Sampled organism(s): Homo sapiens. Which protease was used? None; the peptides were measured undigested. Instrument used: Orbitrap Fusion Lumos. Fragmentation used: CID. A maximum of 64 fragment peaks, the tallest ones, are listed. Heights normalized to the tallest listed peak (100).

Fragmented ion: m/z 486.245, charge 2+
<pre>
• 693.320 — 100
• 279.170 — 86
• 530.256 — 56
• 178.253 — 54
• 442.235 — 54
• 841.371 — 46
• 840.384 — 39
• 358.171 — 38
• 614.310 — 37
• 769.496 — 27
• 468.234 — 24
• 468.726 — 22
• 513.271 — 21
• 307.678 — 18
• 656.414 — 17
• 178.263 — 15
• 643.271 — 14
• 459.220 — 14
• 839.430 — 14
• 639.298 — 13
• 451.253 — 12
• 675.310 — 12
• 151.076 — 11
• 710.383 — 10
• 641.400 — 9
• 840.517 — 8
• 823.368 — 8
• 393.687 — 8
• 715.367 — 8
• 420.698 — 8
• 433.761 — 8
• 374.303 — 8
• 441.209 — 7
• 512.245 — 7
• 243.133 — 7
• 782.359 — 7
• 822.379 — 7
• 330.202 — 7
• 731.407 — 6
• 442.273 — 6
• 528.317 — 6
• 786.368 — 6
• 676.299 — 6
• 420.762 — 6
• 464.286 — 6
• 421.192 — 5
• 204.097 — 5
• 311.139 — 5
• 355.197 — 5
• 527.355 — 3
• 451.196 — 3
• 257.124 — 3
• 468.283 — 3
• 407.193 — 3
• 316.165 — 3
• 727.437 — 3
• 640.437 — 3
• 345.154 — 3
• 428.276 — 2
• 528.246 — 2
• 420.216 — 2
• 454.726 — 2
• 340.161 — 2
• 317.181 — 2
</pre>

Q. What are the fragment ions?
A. [(257.124, "b3"), (279.170, "y2"), (311.139, "internal-YF"), (340.161, "b4-18"), (358.171, "b4"), (441.209, "b5-18"), (442.235, "y3"), (459.220, "b5"), (512.245, "b6-18"), (513.271, "y4"), (530.256, "b6"), (675.310, "b7-18"), (676.299, "b7-17"), (693.320, "b7"), (715.367, "y6"), (822.379, "b8-18"), (823.368, "b8-17"), (840.384, "b8")]

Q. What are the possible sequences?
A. GQATTAYFL - 99%
Probable second peptide in the scan: APFPDDPTL/2 at m/z 486.74, with b3 316.165, y3 330.202, b5 528.246, b6 643.271, b8 841.371